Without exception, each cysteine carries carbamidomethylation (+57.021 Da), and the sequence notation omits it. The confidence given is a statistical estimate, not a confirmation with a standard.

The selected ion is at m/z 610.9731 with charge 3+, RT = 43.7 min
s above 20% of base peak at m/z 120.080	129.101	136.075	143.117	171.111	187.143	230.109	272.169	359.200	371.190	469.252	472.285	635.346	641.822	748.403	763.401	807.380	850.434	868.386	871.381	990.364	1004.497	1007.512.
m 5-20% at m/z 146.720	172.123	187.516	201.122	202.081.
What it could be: {"NFKDESFISQYLSPR": "99%"}
PTMs: none
Calculated monoisotopic mass: 1829.8948 Da
Error: +1.4 ppm
Bond coverage: 7 of 14
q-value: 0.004
Annotated peaks:
272.169: y2
359.200: y3
472.285: y4
635.346: y5
763.401: y6
850.434: y7
868.386: b7
201.122: internal IS
120.080: imm(F)
136.075: imm(Y)

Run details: The sample was digested using trypsin. Fragment spectra were generated by HCD and measured on Orbitrap Exploris 480.